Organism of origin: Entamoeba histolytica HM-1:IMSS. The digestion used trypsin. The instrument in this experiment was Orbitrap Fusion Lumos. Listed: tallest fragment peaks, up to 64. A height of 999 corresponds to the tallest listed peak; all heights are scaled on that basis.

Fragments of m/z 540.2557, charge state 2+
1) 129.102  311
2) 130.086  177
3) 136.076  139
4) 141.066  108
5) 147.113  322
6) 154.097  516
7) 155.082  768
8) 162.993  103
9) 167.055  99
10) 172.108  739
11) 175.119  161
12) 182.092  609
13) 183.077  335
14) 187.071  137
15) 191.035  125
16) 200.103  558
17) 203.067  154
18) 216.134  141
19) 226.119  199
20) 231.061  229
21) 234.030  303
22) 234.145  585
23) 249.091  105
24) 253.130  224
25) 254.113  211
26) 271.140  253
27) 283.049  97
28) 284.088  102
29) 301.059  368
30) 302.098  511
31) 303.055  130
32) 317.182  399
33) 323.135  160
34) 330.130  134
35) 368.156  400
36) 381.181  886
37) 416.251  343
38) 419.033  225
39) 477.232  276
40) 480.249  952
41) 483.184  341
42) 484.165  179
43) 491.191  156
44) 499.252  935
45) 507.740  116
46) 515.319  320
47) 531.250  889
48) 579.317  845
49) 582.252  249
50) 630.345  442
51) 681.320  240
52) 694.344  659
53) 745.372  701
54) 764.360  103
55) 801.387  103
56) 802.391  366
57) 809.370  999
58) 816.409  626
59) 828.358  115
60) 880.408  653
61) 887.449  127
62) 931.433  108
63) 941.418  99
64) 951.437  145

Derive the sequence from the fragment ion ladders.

Taking the precursor at m/z 540.2557 with its charge of 2+, we get a neutral mass of 1078.497 Da.

y series | from C-terminus | start H2O + H+ (19.018):
y1 147.113: +128.095 = K
y2 234.145: +87.032 = S
y3 381.181: +147.036 = M(+15.99)
y4 480.249: +99.068 = V
y5 579.317: +99.068 = V
y6 694.344: +115.027 = D
y7 809.370: +115.026 = possibly D
y8 880.408: +71.038 = A
y9 951.437: +71.029 = A
The whole peptide (MH+) lies 128.07 above the last y ion, matching Q

b ions read from the N-terminal end; the starting point is a proton (1.007):
b2 200.103: +199.096 = a gap consistent with A + Q
b3 271.140: +71.037 = A

The steps fix QAA<gap 115.026>DVVM(ox)SK, where a mass stands for residues that they leave open.

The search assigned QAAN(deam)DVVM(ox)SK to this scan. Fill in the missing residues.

- N(deam): calculated 115.027, observed 115.026
Its calculated mass is 1078.496 Da, and the precursor gives 1078.497.

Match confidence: firm
Fragment matches: y1 (147.113) | y2 (234.145) | y3 (381.181) | y4 (480.249) | y5 (579.317) | y6 (694.344) | y7 (809.370) | y8 (880.408) | y9 (951.437) | b2 (200.103) | b3 (271.140) | y1-H2O (129.102) | y1-NH3 (130.086) | y2-H2O (216.134) | y3-CH4SO (317.182) | y4-CH4SO (416.251) | y5-CH4SO (515.319) | y6-CH4SO (630.345) | y7-CH4SO (745.372) | y8-CH4SO (816.409) | y9-CH4SO (887.449) | b2-H2O (182.092) | b2-NH3 (183.077) | b3-H2O (253.130) | b3-NH3 (254.113) | b4-H2O (368.156) | b5-H2O (483.184) | b5-NH3 (484.165) | b6-H2O (582.252) | b7-H2O (681.320) | b8-H2O (828.358) | a2 (172.108) | precursor-H2O 2+ (531.250) | internal AN(deam) (187.071) | internal N(deam)D-CO (203.067) | internal N(deam)D (231.061) | internal AN(deam)D (302.098) | internal N(deam)DV (330.130)